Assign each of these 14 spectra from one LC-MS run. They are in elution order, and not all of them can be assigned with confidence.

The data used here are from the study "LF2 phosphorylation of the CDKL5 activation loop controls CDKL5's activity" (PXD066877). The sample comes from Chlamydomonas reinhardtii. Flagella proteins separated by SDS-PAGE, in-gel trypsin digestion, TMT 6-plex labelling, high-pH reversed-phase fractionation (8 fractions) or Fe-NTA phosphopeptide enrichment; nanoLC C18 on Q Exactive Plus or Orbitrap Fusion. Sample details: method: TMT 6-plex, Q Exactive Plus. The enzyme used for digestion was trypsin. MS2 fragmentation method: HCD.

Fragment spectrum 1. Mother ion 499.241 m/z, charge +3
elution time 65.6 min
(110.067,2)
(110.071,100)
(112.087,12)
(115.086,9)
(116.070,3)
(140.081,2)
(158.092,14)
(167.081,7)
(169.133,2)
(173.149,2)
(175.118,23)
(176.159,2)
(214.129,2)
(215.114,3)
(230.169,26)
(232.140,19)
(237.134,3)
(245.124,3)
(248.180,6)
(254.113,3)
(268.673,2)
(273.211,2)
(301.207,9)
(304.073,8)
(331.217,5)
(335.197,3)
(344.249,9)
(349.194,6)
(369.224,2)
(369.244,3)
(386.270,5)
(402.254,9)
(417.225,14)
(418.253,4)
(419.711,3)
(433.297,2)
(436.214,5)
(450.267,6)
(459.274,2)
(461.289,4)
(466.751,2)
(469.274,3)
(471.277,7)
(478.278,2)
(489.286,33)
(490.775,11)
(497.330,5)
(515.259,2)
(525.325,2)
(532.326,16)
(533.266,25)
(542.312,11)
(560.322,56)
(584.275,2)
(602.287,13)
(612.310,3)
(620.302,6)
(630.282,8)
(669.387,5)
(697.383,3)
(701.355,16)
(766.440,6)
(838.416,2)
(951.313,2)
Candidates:
#1 [TMT6plex]-TASAHVS[Phospho]PSSSR: 99%
Intensity explained: 69%
Fragment annotation:
immonium H: 110.07
immonium R-NH3: 112.09
y1-NH3: 158.09
y1: 175.12
intact tag: 230.17
int. HV: 237.13
y2-NH3: 245.12
b1: 331.22
b5 2+: 349.19
b2: 402.25
y8-H3PO4 2+: 419.71
y4: 436.21
a3: 461.29
b3-H2O: 471.28
b3: 489.29
y5-H2O: 515.26
a4: 532.33
y5: 533.27
b4-H2O: 542.31
b4: 560.32
y6-H3PO4: 602.29
b11-H3PO4 2+: 612.31
a5: 669.39
b5: 697.38
y7-H3PO4: 701.36
y8-H3PO4: 838.42

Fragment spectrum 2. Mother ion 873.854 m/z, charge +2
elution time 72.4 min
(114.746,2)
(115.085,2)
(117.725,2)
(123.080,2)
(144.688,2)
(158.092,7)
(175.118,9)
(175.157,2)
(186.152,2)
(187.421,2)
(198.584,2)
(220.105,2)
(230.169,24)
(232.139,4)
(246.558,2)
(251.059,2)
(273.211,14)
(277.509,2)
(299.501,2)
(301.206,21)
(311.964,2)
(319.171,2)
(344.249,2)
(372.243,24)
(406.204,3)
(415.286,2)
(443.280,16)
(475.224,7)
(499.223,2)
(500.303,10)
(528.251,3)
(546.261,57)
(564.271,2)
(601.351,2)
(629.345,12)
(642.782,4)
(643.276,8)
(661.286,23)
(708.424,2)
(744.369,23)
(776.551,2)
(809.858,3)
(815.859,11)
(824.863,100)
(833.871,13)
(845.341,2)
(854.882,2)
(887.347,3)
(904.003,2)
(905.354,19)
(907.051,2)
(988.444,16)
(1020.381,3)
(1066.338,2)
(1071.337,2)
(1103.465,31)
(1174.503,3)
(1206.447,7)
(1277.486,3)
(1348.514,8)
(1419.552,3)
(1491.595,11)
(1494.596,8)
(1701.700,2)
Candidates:
#1 [TMT6plex]-AAAGEDEDDAS[Phospho]SSGR: 95%
Intensity explained: 79%
Fragment annotation:
y1-NH3: 158.09
y1: 175.12
intact tag: 230.17
y2: 232.14
a1: 273.21
b1: 301.21
y3: 319.17
a2: 344.25
b2: 372.24
y4: 406.20
a3: 415.29
b3: 443.28
y5-H3PO4: 475.22
b4: 500.30
y6-H3PO4: 546.26
a5: 601.35
b5: 629.35
y7-H3PO4: 661.29
b6: 744.37
precursor-H3PO4 2+: 824.86
y9-H3PO4: 905.35
b8: 988.44
y10-H3PO4: 1020.38
b9: 1103.47
b10: 1174.50
y12-H3PO4: 1206.45
y13-H3PO4: 1277.49
y14-H3PO4: 1348.51

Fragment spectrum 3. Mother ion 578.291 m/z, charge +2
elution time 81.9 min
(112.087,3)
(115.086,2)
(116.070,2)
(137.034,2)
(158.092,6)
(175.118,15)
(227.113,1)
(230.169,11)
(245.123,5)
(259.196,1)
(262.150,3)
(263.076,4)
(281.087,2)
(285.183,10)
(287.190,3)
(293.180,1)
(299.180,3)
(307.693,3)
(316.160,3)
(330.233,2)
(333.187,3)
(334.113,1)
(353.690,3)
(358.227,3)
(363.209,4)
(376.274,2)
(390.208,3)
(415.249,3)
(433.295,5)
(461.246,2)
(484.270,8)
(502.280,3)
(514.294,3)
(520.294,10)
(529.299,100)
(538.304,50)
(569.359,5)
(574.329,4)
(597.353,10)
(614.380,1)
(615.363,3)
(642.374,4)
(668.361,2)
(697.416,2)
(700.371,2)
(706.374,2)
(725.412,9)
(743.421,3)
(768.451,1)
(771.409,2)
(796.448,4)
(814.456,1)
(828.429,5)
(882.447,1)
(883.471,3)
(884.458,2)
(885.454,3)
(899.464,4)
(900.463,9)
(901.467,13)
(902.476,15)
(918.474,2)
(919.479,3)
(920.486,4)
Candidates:
#1 [TMT6plex]-GAGS[Phospho]LQASR: 99%
Intensity explained: 52%
Fragment annotation:
immonium R-NH3: 112.09
y1-NH3: 158.09
y1: 175.12
intact tag: 230.17
y2-NH3: 245.12
a1: 259.20
y2: 262.15
int. S[Phospho]L-H2O: 263.08
int. S[Phospho]L: 281.09
b1: 287.19
y3-NH3: 316.16
a2: 330.23
y3: 333.19
b2: 358.23
b3: 415.25
y4: 461.25
b4-H3PO4: 484.27
precursor-H3PO4 2+: 529.30
y5: 574.33
b5-H3PO4: 597.35
y7-H3PO4: 700.37
b6-H3PO4: 725.41
y8-H3PO4: 771.41
b7-H3PO4: 796.45

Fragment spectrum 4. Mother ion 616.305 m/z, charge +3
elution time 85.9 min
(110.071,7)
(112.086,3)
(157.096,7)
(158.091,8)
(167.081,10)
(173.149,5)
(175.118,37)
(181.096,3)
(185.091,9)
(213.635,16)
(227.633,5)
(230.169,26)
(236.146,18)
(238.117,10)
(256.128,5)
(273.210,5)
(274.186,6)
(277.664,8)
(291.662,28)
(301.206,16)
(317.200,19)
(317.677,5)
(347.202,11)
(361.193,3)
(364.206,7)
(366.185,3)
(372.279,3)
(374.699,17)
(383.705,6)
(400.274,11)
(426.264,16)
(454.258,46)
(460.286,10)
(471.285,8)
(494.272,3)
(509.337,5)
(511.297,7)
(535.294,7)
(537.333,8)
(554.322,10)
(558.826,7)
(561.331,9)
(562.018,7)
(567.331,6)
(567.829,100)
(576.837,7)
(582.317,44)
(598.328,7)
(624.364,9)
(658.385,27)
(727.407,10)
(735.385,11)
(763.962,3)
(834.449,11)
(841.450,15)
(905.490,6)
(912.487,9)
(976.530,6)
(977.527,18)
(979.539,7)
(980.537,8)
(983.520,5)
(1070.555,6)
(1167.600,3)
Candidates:
#1 [TMT6plex]-SHQPSAANS[Phospho]PTLATR: 99%
Intensity explained: 55%
Fragment annotation:
immonium H: 110.07
immonium R-NH3: 112.09
int. PS-CO: 157.10
y1-NH3: 158.09
int. PS-H2O: 167.08
y1: 175.12
int. PS: 185.09
b2 2+: 227.63
intact tag: 230.17
int. PSA-H2O: 238.12
int. PSA: 256.13
b3 2+: 291.66
b1: 317.20
y3: 347.20
y7-H3PO4 2+: 364.21
b5-H2O 2+: 374.70
b5 2+: 383.71
a2: 426.26
b2: 454.26
y4: 460.29
a3: 554.32
y5: 561.33
b3: 582.32
y6: 658.39
y7-H3PO4: 727.41
y8-H3PO4: 841.45
y9-H3PO4: 912.49
y10-H3PO4: 983.52
y11-H3PO4: 1070.56
y12-H3PO4: 1167.60

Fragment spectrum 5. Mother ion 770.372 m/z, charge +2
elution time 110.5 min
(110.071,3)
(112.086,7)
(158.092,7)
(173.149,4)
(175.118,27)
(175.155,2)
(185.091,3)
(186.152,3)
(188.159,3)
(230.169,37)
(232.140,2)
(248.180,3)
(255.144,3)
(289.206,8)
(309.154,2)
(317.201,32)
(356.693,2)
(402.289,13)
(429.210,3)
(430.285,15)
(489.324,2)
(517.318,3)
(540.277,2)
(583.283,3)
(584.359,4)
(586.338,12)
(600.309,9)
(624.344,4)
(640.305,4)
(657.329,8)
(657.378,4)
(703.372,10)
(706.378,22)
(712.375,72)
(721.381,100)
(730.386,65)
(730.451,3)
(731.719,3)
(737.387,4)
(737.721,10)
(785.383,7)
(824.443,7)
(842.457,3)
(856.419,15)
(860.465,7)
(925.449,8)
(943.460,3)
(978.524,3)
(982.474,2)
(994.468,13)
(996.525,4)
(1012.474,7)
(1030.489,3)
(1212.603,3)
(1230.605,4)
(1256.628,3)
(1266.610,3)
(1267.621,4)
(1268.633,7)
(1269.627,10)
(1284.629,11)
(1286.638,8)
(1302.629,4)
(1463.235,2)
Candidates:
#1 [TMT6plex]-SLSS[Phospho]AGAGPGPSSR: 95%
Intensity explained: 52%
Fragment annotation:
immonium R-NH3: 112.09
y1-NH3: 158.09
y1: 175.12
int. PS: 185.09
intact tag: 230.17
a1: 289.21
int. GPGP: 309.15
b1: 317.20
a2: 402.29
y4-NH3: 429.21
b2: 430.29
a3: 489.32
b3: 517.32
y6-NH3: 583.28
b4-H3PO4: 586.34
y6: 600.31
y7-NH3: 640.31
y7: 657.33
b5-H3PO4: 657.38
precursor-H3PO4 2+: 721.38
y9: 785.38
b8-H3PO4: 842.46
y10: 856.42
y11-H3PO4: 925.45
b10-H3PO4: 996.53
y12-H3PO4: 1012.47

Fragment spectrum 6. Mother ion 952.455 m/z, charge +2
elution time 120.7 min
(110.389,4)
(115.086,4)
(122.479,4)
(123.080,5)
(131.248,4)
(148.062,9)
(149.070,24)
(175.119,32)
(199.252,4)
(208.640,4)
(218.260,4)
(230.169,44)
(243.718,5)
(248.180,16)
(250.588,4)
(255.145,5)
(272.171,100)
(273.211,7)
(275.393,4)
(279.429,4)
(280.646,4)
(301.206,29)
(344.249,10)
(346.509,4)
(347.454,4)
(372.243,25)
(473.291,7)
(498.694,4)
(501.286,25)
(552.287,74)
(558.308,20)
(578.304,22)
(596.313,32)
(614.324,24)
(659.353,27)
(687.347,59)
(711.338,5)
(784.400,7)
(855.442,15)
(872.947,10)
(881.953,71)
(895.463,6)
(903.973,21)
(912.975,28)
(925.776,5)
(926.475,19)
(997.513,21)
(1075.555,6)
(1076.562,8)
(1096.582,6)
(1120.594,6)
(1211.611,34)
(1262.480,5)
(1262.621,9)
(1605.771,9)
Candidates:
#1 [TMT6plex]-AAEGEPAAAVNGPTS[Phospho]PR: 85%
Intensity explained: 52%
Fragment annotation:
y1: 175.12
intact tag: 230.17
y2-NH3: 255.15
y2: 272.17
a1: 273.21
b1: 301.21
a2: 344.25
b2: 372.24
a3: 473.29
b3: 501.29
b4: 558.31
y6-H3PO4: 596.31
a5: 659.35
b5: 687.35
b6: 784.40
b7: 855.44
b8: 926.48
b9: 997.51
b10: 1096.58

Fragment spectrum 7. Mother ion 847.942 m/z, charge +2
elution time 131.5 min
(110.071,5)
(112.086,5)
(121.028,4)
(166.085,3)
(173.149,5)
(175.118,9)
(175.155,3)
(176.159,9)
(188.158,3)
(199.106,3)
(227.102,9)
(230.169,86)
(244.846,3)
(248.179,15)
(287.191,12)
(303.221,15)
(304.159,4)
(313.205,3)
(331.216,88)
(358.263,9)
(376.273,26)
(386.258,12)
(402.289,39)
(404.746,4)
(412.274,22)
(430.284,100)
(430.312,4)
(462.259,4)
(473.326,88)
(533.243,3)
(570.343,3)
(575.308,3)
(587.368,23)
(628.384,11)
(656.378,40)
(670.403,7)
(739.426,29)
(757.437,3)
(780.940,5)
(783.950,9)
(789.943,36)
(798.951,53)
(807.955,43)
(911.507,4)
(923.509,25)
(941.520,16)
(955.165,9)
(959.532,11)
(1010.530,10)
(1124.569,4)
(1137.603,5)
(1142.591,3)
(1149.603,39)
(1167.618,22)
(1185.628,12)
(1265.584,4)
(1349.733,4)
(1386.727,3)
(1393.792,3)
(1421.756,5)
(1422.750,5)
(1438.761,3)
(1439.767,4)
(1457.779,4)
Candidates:
#1 [TMT6plex]-TVPEPSST[Phospho]NPK[TMT6plex]: 55%
#2 [TMT6plex]-TVPEPSS[Phospho]TNPK[TMT6plex]: 25%
#3 [TMT6plex]-TVPEPS[Phospho]STNPK[TMT6plex]: 15%
The doubt is over which residue is modified.
Fragment annotation, taking the likeliest candidate:
int. PE-CO: 199.11
int. PE: 227.10
intact tag: 230.17
a1: 303.22
b1: 331.22
y1-H2O: 358.26
y1: 376.27
a2: 402.29
b2-H2O: 412.27
b2: 430.28
y2: 473.33
y3-NH3: 570.34
y3: 587.37
a4: 628.38
b4: 656.38
y4-H3PO4: 670.40
y5-H3PO4: 757.44
precursor-H3PO4 2+: 798.95
y7-H3PO4: 941.52
b8-H3PO4: 1010.53
b9-H3PO4: 1124.57
y9-H3PO4: 1167.62
y9: 1265.58

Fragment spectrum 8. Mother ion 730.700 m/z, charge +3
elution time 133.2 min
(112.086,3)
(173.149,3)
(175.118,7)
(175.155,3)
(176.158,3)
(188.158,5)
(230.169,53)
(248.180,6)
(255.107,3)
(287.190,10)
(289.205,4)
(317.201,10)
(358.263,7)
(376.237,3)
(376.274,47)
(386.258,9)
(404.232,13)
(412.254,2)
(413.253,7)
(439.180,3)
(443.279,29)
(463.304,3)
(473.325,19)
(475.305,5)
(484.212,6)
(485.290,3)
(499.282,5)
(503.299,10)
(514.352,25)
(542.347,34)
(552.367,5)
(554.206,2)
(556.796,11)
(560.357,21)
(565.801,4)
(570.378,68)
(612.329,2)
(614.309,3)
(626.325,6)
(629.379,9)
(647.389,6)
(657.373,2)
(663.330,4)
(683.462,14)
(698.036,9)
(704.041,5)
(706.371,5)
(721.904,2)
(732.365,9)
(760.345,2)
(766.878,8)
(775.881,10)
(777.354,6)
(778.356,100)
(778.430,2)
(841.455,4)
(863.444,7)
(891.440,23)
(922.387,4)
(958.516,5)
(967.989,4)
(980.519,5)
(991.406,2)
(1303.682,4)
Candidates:
#1 [TMT6plex]-GVGVPPEDDRPDS[Phospho]PSK[TMT6plex]: 99%
Intensity explained: 47%
Fragment annotation:
immonium R-NH3: 112.09
intact tag: 230.17
b1: 287.19
a2: 358.26
y1: 376.27
b2: 386.26
int. PPED: 439.18
b3: 443.28
y2: 463.30
int. DDRP: 484.21
y7-H3PO4 2+: 499.28
a4: 514.35
b4: 542.35
int. PPEDD: 554.21
y8-H3PO4 2+: 556.80
y3: 560.36
y9-H3PO4 2+: 614.31
b10 2+: 626.33
y4-H3PO4: 629.38
precursor-H3PO4 3+: 698.04
b12 2+: 732.37
b13-H3PO4 2+: 766.88
y12-H3PO4 2+: 775.88
y6-H3PO4: 841.46
b8: 980.52
Another precursor seems to contribute: [TMT6plex]-SSVC[Carbamidomethyl]DIPPK[TMT6plex] (2+, m/z 730.91): b2 404.23, y2 473.33, b3 503.30, y3 570.38, b4 663.33, y4 683.46, b5 778.36, b6 891.44, y6 958.52

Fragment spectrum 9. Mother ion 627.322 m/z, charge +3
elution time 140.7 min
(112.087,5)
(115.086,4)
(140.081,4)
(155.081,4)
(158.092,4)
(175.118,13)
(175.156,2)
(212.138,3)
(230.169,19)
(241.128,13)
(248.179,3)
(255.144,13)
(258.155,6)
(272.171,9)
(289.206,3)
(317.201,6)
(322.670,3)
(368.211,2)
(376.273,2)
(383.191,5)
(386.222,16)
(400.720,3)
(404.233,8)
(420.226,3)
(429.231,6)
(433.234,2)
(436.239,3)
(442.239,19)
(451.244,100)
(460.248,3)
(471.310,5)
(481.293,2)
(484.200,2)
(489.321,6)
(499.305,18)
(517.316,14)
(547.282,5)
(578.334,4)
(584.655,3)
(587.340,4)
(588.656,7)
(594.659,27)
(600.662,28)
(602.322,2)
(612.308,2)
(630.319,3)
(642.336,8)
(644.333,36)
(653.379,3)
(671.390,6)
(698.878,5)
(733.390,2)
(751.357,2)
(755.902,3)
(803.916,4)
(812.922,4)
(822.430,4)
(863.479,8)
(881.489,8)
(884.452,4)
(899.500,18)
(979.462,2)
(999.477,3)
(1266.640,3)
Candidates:
#1 [TMT6plex]-SS[Phospho]LPGIDTRPSTSPR: 99%
Intensity explained: 67%
Fragment annotation:
immonium R-NH3: 112.09
int. PG: 155.08
y1-NH3: 158.09
y1: 175.12
intact tag: 230.17
y2-NH3: 255.14
int. TR: 258.16
y2: 272.17
a1: 289.21
b1: 317.20
y6 2+: 322.67
int. PGID: 383.19
b2-H3PO4: 386.22
y7 2+: 400.72
y4-H2O: 442.24
y8 2+: 451.24
y4: 460.25
b2: 484.20
b3-H3PO4: 499.31
y5: 547.28
precursor-H3PO4 3+: 594.66
y12 2+: 642.34
y6: 644.33
b5-H3PO4: 653.38
y13 2+: 698.88
y14-H3PO4 2+: 733.39
b5: 751.36
b13-H3PO4 2+: 755.90
b7-H3PO4: 881.49
y8-NH3: 884.45
b7: 979.46
y9-NH3: 999.48
y12-NH3: 1266.64

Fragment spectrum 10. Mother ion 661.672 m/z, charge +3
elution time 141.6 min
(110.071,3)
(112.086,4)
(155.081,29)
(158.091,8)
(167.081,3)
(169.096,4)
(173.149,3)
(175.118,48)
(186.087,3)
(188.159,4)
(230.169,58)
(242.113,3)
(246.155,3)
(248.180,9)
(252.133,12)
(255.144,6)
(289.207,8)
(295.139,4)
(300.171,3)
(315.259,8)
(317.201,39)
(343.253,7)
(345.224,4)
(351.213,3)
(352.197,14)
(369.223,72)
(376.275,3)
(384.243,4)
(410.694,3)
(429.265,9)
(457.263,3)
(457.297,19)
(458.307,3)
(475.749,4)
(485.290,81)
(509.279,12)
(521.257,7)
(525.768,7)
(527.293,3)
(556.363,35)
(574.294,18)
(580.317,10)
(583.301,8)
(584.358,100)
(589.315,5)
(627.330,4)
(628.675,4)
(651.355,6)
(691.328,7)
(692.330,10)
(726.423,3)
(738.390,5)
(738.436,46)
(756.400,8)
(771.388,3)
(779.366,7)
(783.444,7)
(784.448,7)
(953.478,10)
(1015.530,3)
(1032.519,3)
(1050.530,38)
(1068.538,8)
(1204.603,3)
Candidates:
#1 [TMT6plex]-SPAVPGPPGSASAAGT[Phospho]PPR: 50%
#2 [TMT6plex]-SPAVPGPPGS[Phospho]ASAAGTPPR: 30%
#3 [TMT6plex]-SPAVPGPPGSAS[Phospho]AAGTPPR: 20%
The doubt is over which residue is modified.
Fragment annotation, taking the likeliest candidate:
immonium R-NH3: 112.09
int. PG: 155.08
y1-NH3: 158.09
int. PA: 169.10
y1: 175.12
intact tag: 230.17
int. PGS: 242.11
int. PGP: 252.13
y2-NH3: 255.14
a1: 289.21
b1: 317.20
y3-H2O: 351.21
y3-NH3: 352.20
y3: 369.22
a3: 457.30
b3: 485.29
y5-H3PO4: 509.28
y12-H3PO4 2+: 525.77
a4: 556.36
y13-H3PO4 2+: 574.29
y6-H3PO4: 580.32
b4: 584.36
y7-H3PO4: 651.36
y8-H3PO4: 738.39
b6: 738.44
y11-H3PO4: 953.48
y12-H3PO4: 1050.53
y14-H3PO4: 1204.60

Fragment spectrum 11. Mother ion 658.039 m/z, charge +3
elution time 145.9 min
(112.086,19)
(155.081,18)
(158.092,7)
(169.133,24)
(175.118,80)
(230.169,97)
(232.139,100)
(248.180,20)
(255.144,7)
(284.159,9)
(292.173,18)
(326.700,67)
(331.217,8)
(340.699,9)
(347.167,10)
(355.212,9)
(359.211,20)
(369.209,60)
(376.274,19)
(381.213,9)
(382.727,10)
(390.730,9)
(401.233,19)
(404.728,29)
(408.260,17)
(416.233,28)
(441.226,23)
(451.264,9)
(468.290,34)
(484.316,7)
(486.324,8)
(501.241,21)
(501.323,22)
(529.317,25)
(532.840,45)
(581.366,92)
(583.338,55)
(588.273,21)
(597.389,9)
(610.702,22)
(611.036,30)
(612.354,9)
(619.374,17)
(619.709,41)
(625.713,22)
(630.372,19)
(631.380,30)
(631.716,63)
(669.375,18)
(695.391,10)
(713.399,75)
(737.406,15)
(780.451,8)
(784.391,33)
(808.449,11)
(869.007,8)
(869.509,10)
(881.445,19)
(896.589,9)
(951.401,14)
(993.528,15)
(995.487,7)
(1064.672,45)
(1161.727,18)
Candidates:
#1 [TMT6plex]-EGLTT[Phospho]PPAAK[TMT6plex]PPVR: 90%
#2 [TMT6plex]-EGLT[Phospho]TPPAAK[TMT6plex]PPVR: 10%
The doubt is over which residue is modified.
Intensity explained: 40%
Fragment annotation, taking the likeliest candidate:
immonium R-NH3: 112.09
y1-NH3: 158.09
y1: 175.12
intact tag: 230.17
a1: 331.22
b1: 359.21
b2: 416.23
y4-NH3: 451.26
y4: 468.29
y7 2+: 484.32
a3: 501.32
b3: 529.32
y8 2+: 532.84
y9 2+: 581.37
int. PAAK[TMT6plex]: 597.39
b4-H2O: 612.35
b5-H3PO4: 713.40
y6: 896.59
y8: 1064.67
y9: 1161.73

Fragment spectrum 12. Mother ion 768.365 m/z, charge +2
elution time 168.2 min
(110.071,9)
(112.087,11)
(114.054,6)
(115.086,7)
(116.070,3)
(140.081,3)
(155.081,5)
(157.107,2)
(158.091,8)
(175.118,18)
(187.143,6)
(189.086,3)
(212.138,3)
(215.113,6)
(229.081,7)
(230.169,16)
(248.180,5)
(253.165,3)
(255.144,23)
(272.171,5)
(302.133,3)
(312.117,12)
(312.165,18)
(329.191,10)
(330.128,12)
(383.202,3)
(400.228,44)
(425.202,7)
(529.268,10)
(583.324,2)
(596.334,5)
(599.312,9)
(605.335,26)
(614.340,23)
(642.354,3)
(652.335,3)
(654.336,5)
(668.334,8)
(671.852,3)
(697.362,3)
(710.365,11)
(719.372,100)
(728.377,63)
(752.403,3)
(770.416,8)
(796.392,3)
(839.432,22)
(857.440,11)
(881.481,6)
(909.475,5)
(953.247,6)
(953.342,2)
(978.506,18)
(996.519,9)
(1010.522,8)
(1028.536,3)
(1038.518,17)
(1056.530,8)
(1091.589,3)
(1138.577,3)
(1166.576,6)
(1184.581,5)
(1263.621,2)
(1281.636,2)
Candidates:
#1 [Acetyl]-ADTLRS[Phospho]QLEAGPR: 85%
#2 [Acetyl]-ADT[Phospho]LRSQLEAGPR: 10%
The doubt is over which residue is modified.
Intensity explained: 61%
Fragment annotation, taking the likeliest candidate:
immonium R-NH3: 112.09
b1: 114.05
int. GP: 155.08
y1-H2O: 157.11
y1-NH3: 158.09
y1: 175.12
b2: 229.08
y2-NH3: 255.14
y2: 272.17
a3: 302.13
b3-H2O: 312.12
y3-NH3: 312.17
y3: 329.19
b3: 330.13
y4-NH3: 383.20
y4: 400.23
b4-H2O: 425.20
y5: 529.27
b5: 599.31
y11-H3PO4 2+: 605.34
y6: 642.35
b6-H3PO4: 668.33
precursor-H3PO4 2+: 719.37
y7-H2O: 752.40
y7: 770.42
b7-H3PO4: 796.39
y8-H3PO4: 839.43
b8-H3PO4: 909.48
b9-H3PO4: 1038.52
b11-H3PO4: 1166.58
b12-H3PO4: 1263.62

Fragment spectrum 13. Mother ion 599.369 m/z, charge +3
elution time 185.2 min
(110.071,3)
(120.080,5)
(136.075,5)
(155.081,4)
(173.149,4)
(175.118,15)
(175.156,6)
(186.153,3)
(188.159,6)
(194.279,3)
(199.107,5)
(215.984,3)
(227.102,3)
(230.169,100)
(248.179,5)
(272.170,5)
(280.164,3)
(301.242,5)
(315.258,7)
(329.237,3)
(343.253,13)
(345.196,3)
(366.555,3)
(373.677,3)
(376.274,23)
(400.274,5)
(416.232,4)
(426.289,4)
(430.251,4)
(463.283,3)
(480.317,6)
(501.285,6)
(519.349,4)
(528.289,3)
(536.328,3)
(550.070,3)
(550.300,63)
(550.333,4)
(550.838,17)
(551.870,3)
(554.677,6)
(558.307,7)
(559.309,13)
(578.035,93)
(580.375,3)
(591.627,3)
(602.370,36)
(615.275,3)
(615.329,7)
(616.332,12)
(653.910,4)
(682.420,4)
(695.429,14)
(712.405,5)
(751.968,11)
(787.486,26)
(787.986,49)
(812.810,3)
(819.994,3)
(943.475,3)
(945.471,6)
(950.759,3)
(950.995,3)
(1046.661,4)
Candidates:
#1 [TMT6plex]-LM[Oxidation]FLSK[TMT6plex]PEK[TMT6plex]: 90%
Intensity explained: 43%
Fragment annotation:
immonium F: 120.08
intact tag: 230.17
a1: 315.26
b1: 343.25
y1: 376.27
b2-CH4SO: 426.29
y4 2+: 480.32
precursor-CH4SO 3+: 578.04
y6 2+: 580.38
y3: 602.37
y7 2+: 653.91
y5: 1046.66

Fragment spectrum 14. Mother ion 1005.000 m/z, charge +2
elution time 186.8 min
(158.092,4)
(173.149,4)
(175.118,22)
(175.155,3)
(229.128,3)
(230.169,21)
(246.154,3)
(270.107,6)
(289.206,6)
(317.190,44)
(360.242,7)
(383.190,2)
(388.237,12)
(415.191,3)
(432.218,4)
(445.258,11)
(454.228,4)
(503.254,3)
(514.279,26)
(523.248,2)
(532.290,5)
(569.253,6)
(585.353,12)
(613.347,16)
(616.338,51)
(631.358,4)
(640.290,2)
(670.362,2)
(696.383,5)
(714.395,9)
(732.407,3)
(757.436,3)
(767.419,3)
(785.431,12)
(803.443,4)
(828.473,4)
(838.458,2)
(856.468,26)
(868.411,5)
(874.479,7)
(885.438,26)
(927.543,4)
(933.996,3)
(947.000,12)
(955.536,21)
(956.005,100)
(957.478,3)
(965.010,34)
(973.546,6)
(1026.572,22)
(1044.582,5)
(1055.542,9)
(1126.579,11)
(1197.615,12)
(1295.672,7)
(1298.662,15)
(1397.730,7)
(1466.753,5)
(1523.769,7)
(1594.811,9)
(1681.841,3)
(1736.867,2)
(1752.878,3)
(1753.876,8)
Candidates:
#1 [TMT6plex]-SAGS[Phospho]VTAAVAPGDLADAAR: 65%
#2 [TMT6plex]-SAGSVT[Phospho]AAVAPGDLADAAR: 30%
The doubt is over which residue is modified.
Fragment annotation, taking the likeliest candidate:
y1-NH3: 158.09
y1: 175.12
y2-NH3: 229.13
intact tag: 230.17
y2: 246.15
int. PGD: 270.11
a1: 289.21
y3: 317.19
a2: 360.24
int. PGDL: 383.19
b2: 388.24
y4-NH3: 415.19
y4: 432.22
b3: 445.26
int. PGDLA: 454.23
y5: 503.25
b4-H3PO4: 514.28
int. PGDLAD: 569.25
b5-H3PO4: 613.35
y6: 616.34
b6-H3PO4: 714.40
b7-H3PO4: 785.43
b8-H3PO4: 856.47
y9-NH3: 868.41
y9: 885.44
b9-H3PO4: 955.54
precursor-H3PO4 2+: 956.01
b10-H3PO4: 1026.57
y11: 1055.54
y12: 1126.58
y13: 1197.62
b13-H3PO4: 1295.67
y14: 1298.66
y15: 1397.73
y16-H3PO4: 1466.75
y17-H3PO4: 1523.77
b16-H3PO4: 1594.81